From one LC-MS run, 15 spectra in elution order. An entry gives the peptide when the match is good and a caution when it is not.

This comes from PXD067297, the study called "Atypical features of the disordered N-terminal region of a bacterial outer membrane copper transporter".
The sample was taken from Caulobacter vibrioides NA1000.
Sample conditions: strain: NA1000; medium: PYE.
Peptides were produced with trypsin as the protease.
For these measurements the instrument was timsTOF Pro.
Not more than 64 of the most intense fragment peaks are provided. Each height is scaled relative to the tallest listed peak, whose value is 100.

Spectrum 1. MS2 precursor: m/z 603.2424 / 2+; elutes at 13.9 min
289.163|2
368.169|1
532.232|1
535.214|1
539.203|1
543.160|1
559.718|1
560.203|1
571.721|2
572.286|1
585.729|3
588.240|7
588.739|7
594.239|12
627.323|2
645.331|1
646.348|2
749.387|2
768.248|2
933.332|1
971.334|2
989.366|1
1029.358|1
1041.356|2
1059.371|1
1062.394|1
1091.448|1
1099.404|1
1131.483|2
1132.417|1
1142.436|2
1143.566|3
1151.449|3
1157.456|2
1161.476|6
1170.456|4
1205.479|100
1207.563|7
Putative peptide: DRNELSYGAK, carrying an iron(III) ion in place of three protons (+52.911 Da) at an undetermined site
Confidence in the match: possible
Alternative assignments: none
Fragment annotation:
289.163|2 none
368.169|1 b3-H2O
532.232|1 none
535.214|1 none
539.203|1 none
543.160|1 none
559.718|1 none
560.203|1 none
571.721|2 none
572.286|1 none
585.729|3 none
588.240|7 none
588.739|7 none
594.239|12 prec-H2O++
627.323|2 none
645.331|1 none
646.348|2 none
749.387|2 none
768.248|2 b6
933.332|1 none
971.334|2 none
989.366|1 none
1029.358|1 none
1041.356|2 b9-H2O
1059.371|1 b9
1062.394|1 none
1091.448|1 none
1099.404|1 none
1131.483|2 none
1132.417|1 none
1142.436|2 none
1143.566|3 none
1151.449|3 none
1157.456|2 none
1161.476|6 none
1170.456|4 none
1205.479|100 prec
1207.563|7 none

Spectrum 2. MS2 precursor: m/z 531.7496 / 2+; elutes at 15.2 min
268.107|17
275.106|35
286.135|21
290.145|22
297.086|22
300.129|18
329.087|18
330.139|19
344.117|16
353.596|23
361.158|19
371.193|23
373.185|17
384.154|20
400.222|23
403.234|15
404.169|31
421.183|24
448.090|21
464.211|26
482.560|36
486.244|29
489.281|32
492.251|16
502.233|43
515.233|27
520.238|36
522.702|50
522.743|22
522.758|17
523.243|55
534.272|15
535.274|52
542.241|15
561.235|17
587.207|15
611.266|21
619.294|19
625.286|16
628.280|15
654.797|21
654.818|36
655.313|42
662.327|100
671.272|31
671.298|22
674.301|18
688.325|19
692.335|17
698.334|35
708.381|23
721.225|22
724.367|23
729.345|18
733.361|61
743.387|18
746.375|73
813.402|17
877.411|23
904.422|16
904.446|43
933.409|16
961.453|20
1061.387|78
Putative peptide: TGGNAQLMDR
Confidence in the match: confident
Alternative assignments: none
Protein: Large ribosomal subunit protein bL31 (rpmE, B8H4M5)
Taxon: Caulobacter vibrioides
Specificity: one end was not made by the enzyme
Fragment annotation:
268.107|17 none
275.106|35 none
286.135|21 none
290.145|22 y2
297.086|22 none
300.129|18 internal-GGNA
329.087|18 none
330.139|19 b4
344.117|16 none
353.596|23 none
361.158|19 none
371.193|23 none
373.185|17 none
384.154|20 b5-NH3
400.222|23 none
403.234|15 none
404.169|31 none
421.183|24 y3
448.090|21 none
464.211|26 none
482.560|36 none
486.244|29 none
489.281|32 none
492.251|16 none
502.233|43 none
515.233|27 none
520.238|36 none
522.702|50 none
522.743|22 prec-H2O++
522.758|17 none
523.243|55 prec-NH3++
534.272|15 y4
535.274|52 none
542.241|15 none
561.235|17 none
587.207|15 none
611.266|21 none
619.294|19 none
625.286|16 b7-NH3
628.280|15 none
654.797|21 none
654.818|36 none
655.313|42 none
662.327|100 y5
671.272|31 none
671.298|22 none
674.301|18 none
688.325|19 none
692.335|17 none
698.334|35 none
708.381|23 none
721.225|22 none
724.367|23 none
729.345|18 none
733.361|61 y6
743.387|18 none
746.375|73 none
813.402|17 none
877.411|23 none
904.422|16 y8
904.446|43 none
933.409|16 none
961.453|20 y9
1061.387|78 none

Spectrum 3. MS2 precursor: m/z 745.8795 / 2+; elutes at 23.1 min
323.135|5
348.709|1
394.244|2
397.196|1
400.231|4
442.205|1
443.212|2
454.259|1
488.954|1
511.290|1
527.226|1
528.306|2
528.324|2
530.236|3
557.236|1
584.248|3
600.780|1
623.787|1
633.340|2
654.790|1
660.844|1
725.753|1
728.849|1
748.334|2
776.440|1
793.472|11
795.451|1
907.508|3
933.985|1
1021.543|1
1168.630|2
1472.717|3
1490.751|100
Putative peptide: AN[Ammonia-loss]GPFGGNPPAKPQR
Confidence in the match: likely
Alternative assignments: none
Fragment annotation:
323.135|5 b4
348.709|1 none
394.244|2 internal-PPAK
397.196|1 none
400.231|4 y3
442.205|1 none
443.212|2 none
454.259|1 y8++
488.954|1 none
511.290|1 y10++
527.226|1 b6
528.306|2 none
528.324|2 y4
530.236|3 none
557.236|1 none
584.248|3 b7
600.780|1 none
623.787|1 none
633.340|2 y12++
654.790|1 none
660.844|1 none
725.753|1 none
728.849|1 none
748.334|2 none
776.440|1 y7-NH3
793.472|11 y7
795.451|1 none
907.508|3 y8
933.985|1 none
1021.543|1 y10
1168.630|2 y11
1472.717|3 none
1490.751|100 prec

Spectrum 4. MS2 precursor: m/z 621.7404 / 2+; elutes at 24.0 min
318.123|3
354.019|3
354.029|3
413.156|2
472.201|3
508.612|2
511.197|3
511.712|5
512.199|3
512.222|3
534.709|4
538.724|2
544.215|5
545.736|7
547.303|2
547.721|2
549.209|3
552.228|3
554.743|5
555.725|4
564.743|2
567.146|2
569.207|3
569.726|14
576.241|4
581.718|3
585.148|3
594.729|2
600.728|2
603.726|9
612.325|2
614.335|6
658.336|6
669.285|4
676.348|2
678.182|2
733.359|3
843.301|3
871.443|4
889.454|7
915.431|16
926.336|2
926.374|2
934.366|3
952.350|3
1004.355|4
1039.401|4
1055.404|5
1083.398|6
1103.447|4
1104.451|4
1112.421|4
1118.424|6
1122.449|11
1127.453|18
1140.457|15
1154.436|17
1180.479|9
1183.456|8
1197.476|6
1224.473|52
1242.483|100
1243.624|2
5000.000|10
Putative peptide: DANVGGEVLC[Carbamidomethyl]R and an iron(III) ion in place of three protons (+52.911 Da), position not fixed by the fragments
Confidence in the match: possible
Alternative assignments: none
Fragment annotation:
318.123|3 y2-NH3
354.019|3 none
354.029|3 b3
413.156|2 none
472.201|3 none
508.612|2 none
511.197|3 none
511.712|5 none
512.199|3 none
512.222|3 none
534.709|4 none
538.724|2 none
544.215|5 none
545.736|7 none
547.303|2 y4
547.721|2 none
549.209|3 none
552.228|3 none
554.743|5 none
555.725|4 none
564.743|2 none
567.146|2 b6
569.207|3 none
569.726|14 none
576.241|4 none
581.718|3 none
585.148|3 none
594.729|2 none
600.728|2 none
603.726|9 none
612.325|2 none
614.335|6 none
658.336|6 y5-H2O
669.285|4 none
676.348|2 y5
678.182|2 b7-H2O
733.359|3 y6
843.301|3 none
871.443|4 y8-H2O
889.454|7 y8
915.431|16 none
926.336|2 none
926.374|2 none
934.366|3 none
952.350|3 none
1004.355|4 none
1039.401|4 none
1055.404|5 none
1083.398|6 none
1103.447|4 none
1104.451|4 none
1112.421|4 none
1118.424|6 none
1122.449|11 none
1127.453|18 none
1140.457|15 none
1154.436|17 none
1180.479|9 none
1183.456|8 none
1197.476|6 none
1224.473|52 none
1242.483|100 prec
1243.624|2 none
5000.000|10 none

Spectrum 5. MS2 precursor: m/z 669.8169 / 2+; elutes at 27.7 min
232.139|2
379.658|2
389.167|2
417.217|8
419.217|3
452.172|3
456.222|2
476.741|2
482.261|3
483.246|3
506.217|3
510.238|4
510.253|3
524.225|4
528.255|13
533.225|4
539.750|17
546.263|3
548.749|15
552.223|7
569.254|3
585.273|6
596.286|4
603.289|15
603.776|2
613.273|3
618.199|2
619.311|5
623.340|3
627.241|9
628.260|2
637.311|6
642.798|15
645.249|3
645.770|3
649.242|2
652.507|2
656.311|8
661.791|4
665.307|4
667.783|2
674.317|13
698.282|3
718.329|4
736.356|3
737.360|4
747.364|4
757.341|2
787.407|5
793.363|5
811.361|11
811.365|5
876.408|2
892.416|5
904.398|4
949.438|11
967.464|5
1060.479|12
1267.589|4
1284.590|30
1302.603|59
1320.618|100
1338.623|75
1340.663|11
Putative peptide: ELEGVLAGEGQGR + an aluminium ion in place of three protons (+23.958 Da) (site open)
Confidence in the match: probable
Alternative assignments: none
Protein: Small ribosomal subunit protein uS2 (rpsB, B8GWS3)
Taxon: Caulobacter vibrioides
Fragment annotation:
232.139|2 y2
379.658|2 none
389.167|2 none
417.217|8 y4
419.217|3 none
452.172|3 none
456.222|2 none
476.741|2 none
482.261|3 none
483.246|3 none
506.217|3 none
510.238|4 none
510.253|3 none
524.225|4 a5
528.255|13 y5-H2O
533.225|4 none
539.750|17 y11-H2O++
546.263|3 y5
548.749|15 y11++
552.223|7 b5
569.254|3 none
585.273|6 y6-H2O
596.286|4 y12-H2O++
603.289|15 y6
603.776|2 none
613.273|3 none
618.199|2 none
619.311|5 none
623.340|3 none
627.241|9 none
628.260|2 none
637.311|6 a6
642.798|15 none
645.249|3 none
645.770|3 none
649.242|2 none
652.507|2 none
656.311|8 y7-H2O
661.791|4 none
665.307|4 b6
667.783|2 none
674.317|13 y7
698.282|3 none
718.329|4 b7-H2O
736.356|3 b7
737.360|4 none
747.364|4 none
757.341|2 none
787.407|5 y8
793.363|5 b8
811.361|11 none
811.365|5 none
876.408|2 none
892.416|5 none
904.398|4 b9-H2O
949.438|11 none
967.464|5 none
1060.479|12 none
1267.589|4 none
1284.590|30 none
1302.603|59 none
1320.618|100 none
1338.623|75 prec
1340.663|11 none

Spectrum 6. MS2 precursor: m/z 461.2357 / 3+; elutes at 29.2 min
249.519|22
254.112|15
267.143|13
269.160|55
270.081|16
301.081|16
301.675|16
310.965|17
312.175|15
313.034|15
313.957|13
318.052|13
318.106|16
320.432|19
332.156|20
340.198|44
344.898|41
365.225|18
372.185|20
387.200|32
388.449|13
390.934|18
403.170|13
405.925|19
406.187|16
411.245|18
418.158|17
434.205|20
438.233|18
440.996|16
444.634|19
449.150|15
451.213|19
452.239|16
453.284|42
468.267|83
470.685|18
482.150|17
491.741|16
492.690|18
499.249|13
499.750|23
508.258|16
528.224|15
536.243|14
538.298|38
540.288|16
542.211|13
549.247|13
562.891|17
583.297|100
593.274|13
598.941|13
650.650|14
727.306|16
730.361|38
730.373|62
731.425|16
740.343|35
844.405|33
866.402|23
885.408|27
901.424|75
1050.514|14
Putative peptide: GAS[Dehydrated]VALGNFDGVHR
Confidence in the match: likely
Alternative assignments: none
Fragment annotation:
249.519|22 none
254.112|15 none
267.143|13 none
269.160|55 none
270.081|16 none
301.081|16 none
301.675|16 none
310.965|17 none
312.175|15 y2
313.034|15 none
313.957|13 none
318.052|13 none
318.106|16 none
320.432|19 none
332.156|20 none
340.198|44 none
344.898|41 none
365.225|18 none
372.185|20 none
387.200|32 none
388.449|13 none
390.934|18 none
403.170|13 none
405.925|19 none
406.187|16 none
411.245|18 y3
418.158|17 none
434.205|20 none
438.233|18 none
440.996|16 none
444.634|19 none
449.150|15 none
451.213|19 y8++
452.239|16 none
453.284|42 none
468.267|83 y4
470.685|18 none
482.150|17 none
491.741|16 none
492.690|18 none
499.249|13 y9-NH3++
499.750|23 none
508.258|16 none
528.224|15 none
536.243|14 none
538.298|38 b7
540.288|16 none
542.211|13 none
549.247|13 none
562.891|17 none
583.297|100 y5
593.274|13 none
598.941|13 none
650.650|14 none
727.306|16 none
730.361|38 y6
730.373|62 none
731.425|16 none
740.343|35 none
844.405|33 y7
866.402|23 none
885.408|27 none
901.424|75 y8
1050.514|14 none

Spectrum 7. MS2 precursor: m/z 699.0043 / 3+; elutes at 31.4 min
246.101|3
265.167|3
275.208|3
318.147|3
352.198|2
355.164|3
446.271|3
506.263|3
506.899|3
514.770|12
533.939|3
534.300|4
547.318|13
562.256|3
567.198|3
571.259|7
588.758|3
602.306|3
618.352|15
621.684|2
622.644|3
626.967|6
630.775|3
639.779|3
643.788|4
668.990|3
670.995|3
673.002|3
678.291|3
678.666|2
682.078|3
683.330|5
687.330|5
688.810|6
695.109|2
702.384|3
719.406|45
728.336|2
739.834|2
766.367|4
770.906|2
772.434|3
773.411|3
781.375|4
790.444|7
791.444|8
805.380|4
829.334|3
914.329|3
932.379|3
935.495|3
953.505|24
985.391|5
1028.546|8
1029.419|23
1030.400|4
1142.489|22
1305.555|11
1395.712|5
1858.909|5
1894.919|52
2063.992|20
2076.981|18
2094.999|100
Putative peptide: AEYAVSPDTAIYATATGNKK + an aluminium ion in place of three protons (+23.958 Da) (site open)
Confidence in the match: probable
Alternative assignments: none
Protein: Beta-barrel porin type 2 (CCNA_00162, A0A0H3C3X1)
Taxon: Caulobacter vibrioides
Fragment annotation:
246.101|3 none
265.167|3 none
275.208|3 y2
318.147|3 none
352.198|2 none
355.164|3 none
446.271|3 y4
506.263|3 none
506.899|3 none
514.770|12 none
533.939|3 none
534.300|4 none
547.318|13 y5
562.256|3 none
567.198|3 none
571.259|7 none
588.758|3 none
602.306|3 none
618.352|15 y6
621.684|2 none
622.644|3 none
626.967|6 none
630.775|3 none
639.779|3 none
643.788|4 none
668.990|3 none
670.995|3 none
673.002|3 none
678.291|3 none
678.666|2 none
682.078|3 none
683.330|5 none
687.330|5 none
688.810|6 none
695.109|2 none
702.384|3 y7-NH3
719.406|45 y7
728.336|2 none
739.834|2 none
766.367|4 none
770.906|2 none
772.434|3 y8-H2O
773.411|3 y8-NH3
781.375|4 y15++
790.444|7 y8
791.444|8 none
805.380|4 none
829.334|3 none
914.329|3 none
932.379|3 none
935.495|3 y9-H2O
953.505|24 y9
985.391|5 none
1028.546|8 none
1029.419|23 b10
1030.400|4 none
1142.489|22 b11
1305.555|11 b12
1395.712|5 none
1858.909|5 none
1894.919|52 y18
2063.992|20 none
2076.981|18 none
2094.999|100 prec

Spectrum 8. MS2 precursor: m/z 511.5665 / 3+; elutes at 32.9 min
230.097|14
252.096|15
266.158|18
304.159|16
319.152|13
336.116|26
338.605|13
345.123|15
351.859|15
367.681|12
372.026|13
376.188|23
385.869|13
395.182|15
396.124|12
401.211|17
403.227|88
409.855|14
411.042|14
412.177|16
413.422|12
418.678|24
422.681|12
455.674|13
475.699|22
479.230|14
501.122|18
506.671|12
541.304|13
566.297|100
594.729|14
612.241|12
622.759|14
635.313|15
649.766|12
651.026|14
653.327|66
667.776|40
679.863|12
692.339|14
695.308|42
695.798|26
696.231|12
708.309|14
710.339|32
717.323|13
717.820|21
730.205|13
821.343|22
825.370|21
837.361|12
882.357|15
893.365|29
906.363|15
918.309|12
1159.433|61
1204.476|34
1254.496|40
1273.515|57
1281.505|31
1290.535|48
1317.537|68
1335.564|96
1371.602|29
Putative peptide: VVILTEDGSYVER and an iron(III) ion in place of three protons (+52.911 Da), position not fixed by the fragments
Confidence in the match: probable
Alternative assignments: none
Protein: Elongation factor P (efp, B8H1A0)
Taxon: Caulobacter vibrioides
Fragment annotation:
230.097|14 none
252.096|15 none
266.158|18 none
304.159|16 y2
319.152|13 none
336.116|26 none
338.605|13 none
345.123|15 none
351.859|15 none
367.681|12 none
372.026|13 none
376.188|23 none
385.869|13 none
395.182|15 none
396.124|12 none
401.211|17 none
403.227|88 y3
409.855|14 none
411.042|14 none
412.177|16 none
413.422|12 none
418.678|24 none
422.681|12 none
455.674|13 none
475.699|22 none
479.230|14 none
501.122|18 none
506.671|12 none
541.304|13 none
566.297|100 y4
594.729|14 none
612.241|12 none
622.759|14 none
635.313|15 y5-H2O
649.766|12 none
651.026|14 none
653.327|66 y5
667.776|40 y11++
679.863|12 none
692.339|14 y6-H2O
695.308|42 none
695.798|26 none
696.231|12 none
708.309|14 b6
710.339|32 y6
717.323|13 y12++
717.820|21 y12++ 13C
730.205|13 none
821.343|22 none
825.370|21 y7
837.361|12 none
882.357|15 none
893.365|29 none
906.363|15 none
918.309|12 none
1159.433|61 none
1204.476|34 none
1254.496|40 none
1273.515|57 none
1281.505|31 none
1290.535|48 none
1317.537|68 y11-NH3
1335.564|96 none
1371.602|29 none

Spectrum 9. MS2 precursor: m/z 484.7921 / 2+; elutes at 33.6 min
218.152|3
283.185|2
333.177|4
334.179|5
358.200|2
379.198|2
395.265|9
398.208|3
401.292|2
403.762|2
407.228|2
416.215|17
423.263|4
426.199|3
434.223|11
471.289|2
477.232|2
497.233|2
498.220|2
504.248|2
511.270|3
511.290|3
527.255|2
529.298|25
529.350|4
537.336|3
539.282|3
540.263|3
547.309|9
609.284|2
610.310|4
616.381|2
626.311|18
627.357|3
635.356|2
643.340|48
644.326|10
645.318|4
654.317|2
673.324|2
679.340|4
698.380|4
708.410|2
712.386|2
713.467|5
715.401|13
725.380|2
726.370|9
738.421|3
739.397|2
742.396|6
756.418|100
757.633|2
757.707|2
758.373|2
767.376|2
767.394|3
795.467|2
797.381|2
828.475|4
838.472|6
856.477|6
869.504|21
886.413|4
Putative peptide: no confident match

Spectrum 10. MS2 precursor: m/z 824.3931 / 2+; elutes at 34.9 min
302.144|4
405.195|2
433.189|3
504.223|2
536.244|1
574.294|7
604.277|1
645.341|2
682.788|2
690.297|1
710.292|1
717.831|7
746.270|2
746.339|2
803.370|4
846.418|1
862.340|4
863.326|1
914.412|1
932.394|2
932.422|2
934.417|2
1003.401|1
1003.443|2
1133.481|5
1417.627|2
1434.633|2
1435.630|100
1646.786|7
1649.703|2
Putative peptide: VIPGFMAQ[Deamidated]GGDPSGTGR
Confidence in the match: probable
Alternative assignments: none
Protein: Peptidyl-prolyl cis-trans isomerase (CCNA_01655, A0A0H3C7Y1)
Taxon: Caulobacter vibrioides
Fragment annotation:
302.144|4 none
405.195|2 none
433.189|3 internal-PGFM
504.223|2 internal-PGFMA
536.244|1 none
574.294|7 y6
604.277|1 none
645.341|2 b6
682.788|2 none
690.297|1 none
710.292|1 none
717.831|7 none
746.270|2 none
746.339|2 y8
803.370|4 y9
846.418|1 none
862.340|4 none
863.326|1 none
914.412|1 y10-H2O
932.394|2 y10
932.422|2 none
934.417|2 none
1003.401|1 none
1003.443|2 y11
1133.481|5 none
1417.627|2 y15-H2O
1434.633|2 none
1435.630|100 y15
1646.786|7 none
1649.703|2 none

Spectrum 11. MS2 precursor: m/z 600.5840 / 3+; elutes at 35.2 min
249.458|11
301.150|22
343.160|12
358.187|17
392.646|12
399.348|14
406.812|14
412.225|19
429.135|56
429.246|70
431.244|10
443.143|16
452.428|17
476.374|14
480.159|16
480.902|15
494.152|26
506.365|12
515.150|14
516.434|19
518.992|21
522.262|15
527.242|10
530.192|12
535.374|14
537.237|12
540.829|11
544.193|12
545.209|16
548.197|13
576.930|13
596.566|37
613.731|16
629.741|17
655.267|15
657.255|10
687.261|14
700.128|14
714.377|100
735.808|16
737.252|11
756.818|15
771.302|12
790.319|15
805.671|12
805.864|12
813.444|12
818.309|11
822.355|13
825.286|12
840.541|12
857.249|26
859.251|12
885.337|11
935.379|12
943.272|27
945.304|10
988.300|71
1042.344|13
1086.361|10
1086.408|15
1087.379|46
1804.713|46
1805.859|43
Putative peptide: SAEVTAEDMVLGDPNAK, carrying an iron(III) ion in place of three protons (+52.911 Da) at an undetermined site
Confidence in the match: possible
Alternative assignments: none
Fragment annotation:
249.458|11 none
301.150|22 y6++
343.160|12 none
358.187|17 none
392.646|12 none
399.348|14 none
406.812|14 none
412.225|19 none
429.135|56 none
429.246|70 y4
431.244|10 none
443.143|16 none
452.428|17 none
476.374|14 none
480.159|16 none
480.902|15 none
494.152|26 none
506.365|12 none
515.150|14 none
516.434|19 none
518.992|21 none
522.262|15 none
527.242|10 y5-NH3
530.192|12 none
535.374|14 none
537.237|12 none
540.829|11 none
544.193|12 none
545.209|16 none
548.197|13 none
576.930|13 none
596.566|37 none
613.731|16 none
629.741|17 none
655.267|15 none
657.255|10 none
687.261|14 none
700.128|14 none
714.377|100 y7
735.808|16 none
737.252|11 none
756.818|15 y14++
771.302|12 none
790.319|15 none
805.671|12 none
805.864|12 none
813.444|12 y8
818.309|11 none
822.355|13 none
825.286|12 none
840.541|12 none
857.249|26 none
859.251|12 none
885.337|11 none
935.379|12 none
943.272|27 none
945.304|10 none
988.300|71 none
1042.344|13 none
1086.361|10 b10
1086.408|15 none
1087.379|46 none
1804.713|46 none
1805.859|43 none

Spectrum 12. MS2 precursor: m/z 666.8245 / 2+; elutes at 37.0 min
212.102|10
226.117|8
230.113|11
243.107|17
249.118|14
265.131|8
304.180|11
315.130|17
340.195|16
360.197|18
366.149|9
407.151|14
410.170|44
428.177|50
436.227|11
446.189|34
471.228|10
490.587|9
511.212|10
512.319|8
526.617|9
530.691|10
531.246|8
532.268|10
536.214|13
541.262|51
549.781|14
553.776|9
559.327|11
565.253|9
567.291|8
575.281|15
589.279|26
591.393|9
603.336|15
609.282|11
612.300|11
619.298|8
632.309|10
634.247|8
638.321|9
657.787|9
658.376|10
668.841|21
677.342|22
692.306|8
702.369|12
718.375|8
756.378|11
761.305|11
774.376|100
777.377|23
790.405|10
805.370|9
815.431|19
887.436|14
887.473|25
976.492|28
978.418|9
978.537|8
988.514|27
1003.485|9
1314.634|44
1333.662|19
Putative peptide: DTQTIGDYVLAH
Confidence in the match: likely
Alternative assignments: none
Fragment annotation:
212.102|10 none
226.117|8 none
230.113|11 none
243.107|17 none
249.118|14 none
265.131|8 none
304.180|11 none
315.130|17 none
340.195|16 y3
360.197|18 none
366.149|9 none
407.151|14 none
410.170|44 none
428.177|50 b4-H2O
436.227|11 none
446.189|34 b4
471.228|10 none
490.587|9 none
511.212|10 none
512.319|8 none
526.617|9 none
530.691|10 none
531.246|8 none
532.268|10 none
536.214|13 none
541.262|51 b5-H2O
549.781|14 y10-H2O++
553.776|9 none
559.327|11 none
565.253|9 none
567.291|8 none
575.281|15 none
589.279|26 none
591.393|9 none
603.336|15 none
609.282|11 none
612.300|11 none
619.298|8 none
632.309|10 none
634.247|8 none
638.321|9 none
657.787|9 none
658.376|10 none
668.841|21 none
677.342|22 none
692.306|8 none
702.369|12 none
718.375|8 none
756.378|11 y7-H2O
761.305|11 none
774.376|100 y7
777.377|23 none
790.405|10 none
805.370|9 none
815.431|19 none
887.436|14 none
887.473|25 y8
976.492|28 none
978.418|9 none
978.537|8 none
988.514|27 y9
1003.485|9 none
1314.634|44 none
1333.662|19 none

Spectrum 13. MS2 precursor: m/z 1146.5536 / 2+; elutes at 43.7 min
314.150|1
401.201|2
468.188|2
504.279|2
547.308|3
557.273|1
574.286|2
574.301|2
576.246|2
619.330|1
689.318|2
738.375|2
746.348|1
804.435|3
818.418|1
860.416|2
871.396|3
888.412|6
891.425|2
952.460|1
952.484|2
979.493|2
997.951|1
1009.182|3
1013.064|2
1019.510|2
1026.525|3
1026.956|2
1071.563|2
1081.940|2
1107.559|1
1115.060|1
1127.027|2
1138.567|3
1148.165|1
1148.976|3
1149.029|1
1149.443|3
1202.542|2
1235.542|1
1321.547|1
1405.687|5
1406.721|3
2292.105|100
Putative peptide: GANAFLN[Deamidated]GAAPGGSGVGGAFNLM[Oxidation]PK
Confidence in the match: likely
Alternative assignments: GANAFLN[Deamidated]GAAP[Oxidation]GGSGVGGAFNLMPK (unlikely)
The fragments leave the site open.
Protein: TonB-dependent receptor (CCNA_03023, A0A0H3CAJ6)
Taxon: Caulobacter vibrioides
Fragment annotation, assuming the first:
314.150|1 b4
401.201|2 none
468.188|2 none
504.279|2 y4
547.308|3 none
557.273|1 b6-NH3
574.286|2 none
574.301|2 b6
576.246|2 none
619.330|1 none
689.318|2 b7
738.375|2 y16++
746.348|1 b8
804.435|3 none
818.418|1 none
860.416|2 none
871.396|3 b10-NH3
888.412|6 b10
891.425|2 none
952.460|1 none
952.484|2 none
979.493|2 none
997.951|1 none
1009.182|3 none
1013.064|2 none
1019.510|2 none
1026.525|3 none
1026.956|2 none
1071.563|2 none
1081.940|2 none
1107.559|1 none
1115.060|1 none
1127.027|2 none
1138.567|3 none
1148.165|1 none
1148.976|3 none
1149.029|1 none
1149.443|3 none
1202.542|2 none
1235.542|1 none
1321.547|1 none
1405.687|5 none
1406.721|3 none
2292.105|100 prec

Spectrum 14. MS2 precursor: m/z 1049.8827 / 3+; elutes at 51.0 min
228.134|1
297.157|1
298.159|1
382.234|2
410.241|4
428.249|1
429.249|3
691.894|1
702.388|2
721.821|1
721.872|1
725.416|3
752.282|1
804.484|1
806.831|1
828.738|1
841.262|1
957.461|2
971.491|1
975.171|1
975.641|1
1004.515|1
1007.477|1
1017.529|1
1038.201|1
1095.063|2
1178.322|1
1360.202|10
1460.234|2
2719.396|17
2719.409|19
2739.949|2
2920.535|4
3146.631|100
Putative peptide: VQSIPTVYAFVDGRPVDAFQGALPESQVR with an M+1 precursor
Confidence in the match: possible
Alternative assignments: none
Fragment annotation:
228.134|1 b2
297.157|1 b3-H2O
298.159|1 none
382.234|2 none
410.241|4 b4-H2O
428.249|1 b4
429.249|3 none
691.894|1 none
702.388|2 none
721.821|1 none
721.872|1 none
725.416|3 b7
752.282|1 none
804.484|1 none
806.831|1 none
828.738|1 none
841.262|1 none
957.461|2 none
971.491|1 y18++
975.171|1 none
975.641|1 none
1004.515|1 none
1007.477|1 none
1017.529|1 none
1038.201|1 none
1095.063|2 none
1178.322|1 none
1360.202|10 y25++
1460.234|2 none
2719.396|17 y25
2719.409|19 none
2739.949|2 none
2920.535|4 none
3146.631|100 prec

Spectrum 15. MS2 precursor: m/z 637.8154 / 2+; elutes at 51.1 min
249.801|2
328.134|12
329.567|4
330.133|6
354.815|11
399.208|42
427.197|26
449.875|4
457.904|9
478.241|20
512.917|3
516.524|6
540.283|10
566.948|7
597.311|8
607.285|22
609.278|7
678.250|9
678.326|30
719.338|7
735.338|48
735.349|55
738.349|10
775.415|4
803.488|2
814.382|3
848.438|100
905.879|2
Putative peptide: C[Pyro-carbamidomethyl]ALVIGAEAMTR
Confidence in the match: likely
Alternative assignments: none
Fragment annotation:
249.801|2 none
328.134|12 b3
329.567|4 none
330.133|6 none
354.815|11 none
399.208|42 a4
427.197|26 b4
449.875|4 none
457.904|9 none
478.241|20 y4
512.917|3 none
516.524|6 none
540.283|10 b5
566.948|7 none
597.311|8 b6
607.285|22 y5
609.278|7 none
678.250|9 none
678.326|30 y6
719.338|7 none
735.338|48 none
735.349|55 y7
738.349|10 none
775.415|4 none
803.488|2 none
814.382|3 none
848.438|100 y8
905.879|2 none